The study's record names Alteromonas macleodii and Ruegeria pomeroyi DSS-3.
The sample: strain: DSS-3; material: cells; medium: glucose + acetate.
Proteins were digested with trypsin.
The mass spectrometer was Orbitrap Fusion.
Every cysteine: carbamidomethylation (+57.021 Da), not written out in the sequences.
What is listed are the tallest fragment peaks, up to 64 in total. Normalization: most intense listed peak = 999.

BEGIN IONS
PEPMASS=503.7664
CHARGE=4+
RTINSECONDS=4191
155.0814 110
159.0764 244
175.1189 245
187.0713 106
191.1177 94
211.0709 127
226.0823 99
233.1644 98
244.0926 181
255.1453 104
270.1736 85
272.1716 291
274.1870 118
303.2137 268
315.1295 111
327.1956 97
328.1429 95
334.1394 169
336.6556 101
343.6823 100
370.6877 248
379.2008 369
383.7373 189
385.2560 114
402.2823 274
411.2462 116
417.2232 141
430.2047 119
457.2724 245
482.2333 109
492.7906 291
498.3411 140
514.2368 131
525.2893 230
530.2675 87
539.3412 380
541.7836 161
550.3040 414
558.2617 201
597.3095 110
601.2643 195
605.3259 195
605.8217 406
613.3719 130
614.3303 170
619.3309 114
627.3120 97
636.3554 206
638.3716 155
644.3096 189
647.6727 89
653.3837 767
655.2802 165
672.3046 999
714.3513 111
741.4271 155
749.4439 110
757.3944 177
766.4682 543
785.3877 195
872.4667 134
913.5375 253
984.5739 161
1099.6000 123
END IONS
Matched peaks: 303.2137 = y2 +RK, 402.2823 = y3 +V, 539.3412 = y4 +H, 270.1736 = y4++, 653.3837 = y5 +N, 327.1956 = y5++, 766.4682 = y6 +L, 383.7373 = y6++, 913.5375 = y7 +F, 457.2724 = y7++, 984.5739 = y8 +A, 492.7906 = y8++, 1099.6000 = y9 +D, 550.3040 = y9++, 614.3303 = y10++ +Q, 647.6727 = y16+++, 159.0764 = b2 +AS, 430.2047 = b4 +DR, 558.2617 = b5 +Q, 672.3046 = b6 +N, 336.6556 = b6++, 785.3877 = b7 +L, 385.2560 = y3-NH3, 636.3554 = y5-NH3, 749.4439 = y6-NH3, 605.3259 = y10-H2O++, 605.8217 = y10-NH3++, 655.2802 = b6-NH3, 328.1429 = b6-NH3++, 530.2675 = a5, 644.3096 = a6, 757.3944 = a7, 187.0713 = DA internal, 244.0926 = QD internal, 315.1295 = QDA internal, 334.1394 = DAF internal, 514.2368 = DRQN internal
Sequence: ASDRQNLQDAFLNHVRK
ID confidence: secure
Precursor mass error: +0.9 ppm
Explained intensity: 68%
Backbone bonds with an ion: 14 of 16
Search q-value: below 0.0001
Source protein: RNA-binding protein Hfq (hfq, Q5LRP4)
Organism: Ruegeria pomeroyi
Measured neutral mass: 2011.036 Da
Residues whose order the peaks leave open: D3-R4, R16-K17